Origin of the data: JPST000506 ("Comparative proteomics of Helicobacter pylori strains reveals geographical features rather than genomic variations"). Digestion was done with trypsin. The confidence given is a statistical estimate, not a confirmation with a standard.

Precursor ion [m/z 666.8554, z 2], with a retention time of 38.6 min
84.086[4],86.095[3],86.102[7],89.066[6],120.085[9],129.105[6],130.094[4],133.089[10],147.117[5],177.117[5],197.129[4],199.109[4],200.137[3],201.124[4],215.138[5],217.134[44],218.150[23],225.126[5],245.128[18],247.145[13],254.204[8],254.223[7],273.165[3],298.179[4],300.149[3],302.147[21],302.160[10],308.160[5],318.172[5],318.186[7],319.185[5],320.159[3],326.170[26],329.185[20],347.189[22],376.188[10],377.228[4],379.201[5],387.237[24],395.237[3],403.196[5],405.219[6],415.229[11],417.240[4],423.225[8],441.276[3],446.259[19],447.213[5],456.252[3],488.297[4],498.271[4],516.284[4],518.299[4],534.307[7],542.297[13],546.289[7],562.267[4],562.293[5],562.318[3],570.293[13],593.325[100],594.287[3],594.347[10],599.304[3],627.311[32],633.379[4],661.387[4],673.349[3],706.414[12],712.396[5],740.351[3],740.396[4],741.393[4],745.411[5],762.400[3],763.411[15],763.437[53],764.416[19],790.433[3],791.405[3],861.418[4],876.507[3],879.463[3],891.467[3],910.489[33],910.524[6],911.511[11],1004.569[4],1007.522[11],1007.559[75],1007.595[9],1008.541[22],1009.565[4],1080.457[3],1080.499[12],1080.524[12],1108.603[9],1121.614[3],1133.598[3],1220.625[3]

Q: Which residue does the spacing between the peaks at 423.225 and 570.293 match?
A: Peak-to-peak difference 147.068; matches phenylalanine (F), residue mass 147.068.

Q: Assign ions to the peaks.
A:
y5	593.33
y9	1007.56
y7	763.44
int PF-CO	217.13
y8	910.49
b6	627.31
b3	326.17
y2	218.15
y3	347.19
int PFG	302.15
y3-H2O	329.19
y4	446.26
int PF	245.13
a5	542.30
b5	570.29
int FV	247.15
y6	706.41
int FVE	376.19
y10	1108.60
b4	423.23
y10-NH3²⁺	546.29
b4-H2O	405.22
b2	225.13
int TPFG	403.20
y7-H2O	745.41
int IT	215.14
b3-H2O	308.16
a2	197.13
a3	298.18
int TP	199.11
y2-NH3	201.12
b7	740.40
imm(L/I)	86.10
y2-H2O	200.14

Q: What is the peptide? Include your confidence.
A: [-17.0265]-QITPFGIFVEAK - almost certain, 99%

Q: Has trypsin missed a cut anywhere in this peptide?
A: None.

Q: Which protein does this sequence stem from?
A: Small ribosomal subunit protein bS1 (rpsA, P56008, Helicobacter pylori), residues 213 to 224.